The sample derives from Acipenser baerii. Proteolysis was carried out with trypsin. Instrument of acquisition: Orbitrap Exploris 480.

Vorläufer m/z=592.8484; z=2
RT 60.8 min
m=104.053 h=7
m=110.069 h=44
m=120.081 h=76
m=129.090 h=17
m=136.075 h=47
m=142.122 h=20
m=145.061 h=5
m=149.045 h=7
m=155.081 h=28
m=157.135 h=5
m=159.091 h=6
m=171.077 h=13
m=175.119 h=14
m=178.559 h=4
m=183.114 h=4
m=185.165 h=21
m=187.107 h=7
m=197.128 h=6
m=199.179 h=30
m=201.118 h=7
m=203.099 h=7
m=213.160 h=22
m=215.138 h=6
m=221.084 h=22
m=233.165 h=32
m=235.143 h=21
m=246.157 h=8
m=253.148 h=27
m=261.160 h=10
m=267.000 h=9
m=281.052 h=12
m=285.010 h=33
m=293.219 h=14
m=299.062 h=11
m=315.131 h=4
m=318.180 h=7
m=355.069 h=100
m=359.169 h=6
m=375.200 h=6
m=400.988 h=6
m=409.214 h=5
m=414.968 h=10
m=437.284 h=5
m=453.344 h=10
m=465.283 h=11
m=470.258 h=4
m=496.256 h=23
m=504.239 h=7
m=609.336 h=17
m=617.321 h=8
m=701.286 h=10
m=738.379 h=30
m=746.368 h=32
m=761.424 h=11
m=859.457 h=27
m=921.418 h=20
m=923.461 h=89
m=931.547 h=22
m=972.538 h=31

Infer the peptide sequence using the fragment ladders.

The neutral mass of the precursor (m/z 592.8484, 2+) is 1183.682 Da.

y fragments, read from the C-terminus, starting with one water and one proton (19.018):
y1 175.119: +156.101 = R
y2 246.157: +71.038 = A
y3 375.200: +129.043 = E
y4 504.239: +129.039 = E
y5 617.321: +113.082 = L/I
y6 746.368: +129.047 = E
y7 859.457: +113.089 = L/I
y8 972.538: +113.081 = L/I
Whole peptide (MH+) minus the last y ion: 212.15 = tentatively L/I + V, order unknown

So far the sequence reads <gap 212.15>LLELEEAR, with masses in place of the unread parts. I and L are not distinguished.

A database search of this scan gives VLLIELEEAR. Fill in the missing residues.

212.15 = VL (calculated 212.152)
Whole peptide: calculated 1183.681 Da, measured 1183.682.

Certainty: very high, 99%
Fragment assignments:
y1 175.119
y2 246.157
y3 375.200
y4 504.239
y5 617.321
y6 746.368
y7 859.457
y8 972.538
b2 213.160
a2 185.165